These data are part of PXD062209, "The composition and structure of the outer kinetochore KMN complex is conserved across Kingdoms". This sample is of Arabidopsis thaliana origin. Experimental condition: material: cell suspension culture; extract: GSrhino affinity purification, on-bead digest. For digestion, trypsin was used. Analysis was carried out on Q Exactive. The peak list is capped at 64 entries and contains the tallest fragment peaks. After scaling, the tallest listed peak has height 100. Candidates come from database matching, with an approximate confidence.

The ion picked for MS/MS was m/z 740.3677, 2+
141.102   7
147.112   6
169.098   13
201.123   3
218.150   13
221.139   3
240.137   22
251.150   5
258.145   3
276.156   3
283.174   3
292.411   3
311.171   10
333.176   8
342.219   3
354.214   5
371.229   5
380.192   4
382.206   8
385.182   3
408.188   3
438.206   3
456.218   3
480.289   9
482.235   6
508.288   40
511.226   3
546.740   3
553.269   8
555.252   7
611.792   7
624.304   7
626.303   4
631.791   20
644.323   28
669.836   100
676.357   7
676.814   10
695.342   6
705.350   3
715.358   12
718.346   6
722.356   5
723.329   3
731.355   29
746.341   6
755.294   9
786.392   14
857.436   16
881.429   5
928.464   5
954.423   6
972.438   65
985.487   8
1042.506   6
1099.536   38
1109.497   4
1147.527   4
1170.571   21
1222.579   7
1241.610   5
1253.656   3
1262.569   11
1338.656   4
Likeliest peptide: KELHPEFHEDAK
Confidence in the match: 0.99
Formula: C66H98N18O21 | Precursor error: +3.7 ppm | Matched intensity: 42% | Bonds covered: 7 of 11 | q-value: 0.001 | Source protein: Large ribosomal subunit protein bL31c (RPL31, Q9FWS4) | Protein positions: 51-62 | Organism: Arabidopsis thaliana | Observed mass: 1478.721 Da | Order taken from the database: K1-E2, P5-E6, F7-E9
Peak identities:
147.112  y1
201.123  y2-NH3
218.150  y2
240.137  b2-H2O
258.145  b2
333.176  y3
371.229  b3
380.192  int. ELH
480.289  a4
508.288  b4
511.226  int. HPEF
546.740  y9-NH3 2+
555.252  y9 2+
611.792  y10 2+
631.791  b10 2+
731.355  p-H2O 2+
746.341  y6
755.294  int. PEFHED
954.423  y8-H2O
972.438  y8
1109.497  y9
1222.579  y10
1262.569  b10